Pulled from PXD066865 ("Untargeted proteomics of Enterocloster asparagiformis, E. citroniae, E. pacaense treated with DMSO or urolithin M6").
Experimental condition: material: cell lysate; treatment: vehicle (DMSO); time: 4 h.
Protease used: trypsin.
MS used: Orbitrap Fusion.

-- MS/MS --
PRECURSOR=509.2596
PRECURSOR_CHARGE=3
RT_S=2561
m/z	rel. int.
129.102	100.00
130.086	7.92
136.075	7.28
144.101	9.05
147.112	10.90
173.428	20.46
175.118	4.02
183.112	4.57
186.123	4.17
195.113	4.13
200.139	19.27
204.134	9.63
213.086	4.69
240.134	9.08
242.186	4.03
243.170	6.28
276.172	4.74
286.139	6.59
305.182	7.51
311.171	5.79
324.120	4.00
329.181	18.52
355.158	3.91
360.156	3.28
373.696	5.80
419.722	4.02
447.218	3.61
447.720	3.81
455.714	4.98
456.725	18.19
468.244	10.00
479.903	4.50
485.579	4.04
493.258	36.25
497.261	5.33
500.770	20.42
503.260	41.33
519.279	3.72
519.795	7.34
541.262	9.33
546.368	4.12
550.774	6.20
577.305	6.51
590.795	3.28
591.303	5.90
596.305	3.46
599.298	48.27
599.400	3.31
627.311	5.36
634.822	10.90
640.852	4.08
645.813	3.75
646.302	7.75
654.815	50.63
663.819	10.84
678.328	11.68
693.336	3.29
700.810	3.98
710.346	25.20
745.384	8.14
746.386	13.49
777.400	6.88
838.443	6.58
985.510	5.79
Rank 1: AKEPDFKNQYTGK [almost certain]
Formula: C68H104N18O22; Calculated monoisotopic mass: 1524.7573 Da; Precursor error: -0.2 ppm; Intensity explained: 65%; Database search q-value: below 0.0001; From protein: Ion-translocating oxidoreductase complex subunit G (rnfG, C0D2Y4); Protein positions: 144-156; Protein's organism: [Clostridium] asparagiforme; Residues the ladder does not order: none
Peak annotations: y1-H2O = 129.102; y11-H2O 2+ = 654.815; y10 2+ = 599.298; precursor-H2O 3+ = 503.260; y8 2+ = 493.258; y6 = 710.346; b2 = 200.139; b3 = 329.181; y1 = 147.112; y11 2+ = 663.819; y4 = 468.244; y2 = 204.134; b5 = 541.262; y1-NH3 = 130.086; y3 = 305.182; imm(Y) = 136.075; y7 = 838.443; y9 2+ = 550.774; y8 = 985.510; b3-H2O = 311.171; internal FK = 276.172; internal PD = 213.086; b2-NH3 = 183.112; y2-H2O = 186.123; y12 3+ = 485.579; y7 2+ = 419.722; y5 = 596.305; internal PDF = 360.156